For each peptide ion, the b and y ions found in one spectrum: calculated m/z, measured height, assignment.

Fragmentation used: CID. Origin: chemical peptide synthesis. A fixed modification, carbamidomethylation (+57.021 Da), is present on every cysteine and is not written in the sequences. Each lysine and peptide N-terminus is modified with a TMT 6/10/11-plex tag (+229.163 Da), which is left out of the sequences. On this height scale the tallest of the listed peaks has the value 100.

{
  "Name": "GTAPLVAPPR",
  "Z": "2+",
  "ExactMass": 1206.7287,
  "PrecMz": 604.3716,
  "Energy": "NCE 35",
  "mz": [175.119,272.172,287.192,369.224,388.239,440.262,459.276,539.330,556.329,652.414,669.413,749.467,768.482,820.504,839.519,921.552,936.572,1033.624],
  "intensity": [3.00,3.00,8.00,23.00,20.00,13.00,34.01,6.00,5.00,3.00,31.01,49.00,50.98,20.00,100.00,15.00,3.00,4.00],
  "ann": ["y1","y2","b1","y3","b2","y4","b3","y5","b4","y6","b5","y7","b6","y8","b7","y9","b8","b9"]
}

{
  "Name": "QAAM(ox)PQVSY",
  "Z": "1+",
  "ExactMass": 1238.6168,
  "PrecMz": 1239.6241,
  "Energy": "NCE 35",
  "mz": [358.229,429.266,500.303,593.293,647.338,740.328,744.391,872.450,882.403,971.518,1058.550],
  "intensity": [9.00,25.00,54.98,10.00,100.00,4.00,1.00,28.00,3.00,96.00,60.99],
  "ann": ["b1","b2","b3","y5","b4","y6","b5","b6","y8","b7","b8"]
}

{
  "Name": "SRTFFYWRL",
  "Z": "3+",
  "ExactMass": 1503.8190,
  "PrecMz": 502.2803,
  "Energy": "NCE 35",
  "mz": [237.645,288.203,317.202,319.176,361.213,392.711,434.748,466.245,473.303,474.282,516.769,609.319,637.346,687.369,784.414,931.482,1032.530],
  "intensity": [30.45,17.40,4.35,8.70,13.05,8.70,21.74,100.00,13.05,82.62,60.90,65.24,73.93,4.35,39.14,13.05,17.40],
  "ann": ["y3^2","y2","b1","y4^2","b4^2","y5^2","b5^2","y6^2","b2","y3","y7^2","b7^2","y4","b8^2","y5","y6","y7"]
}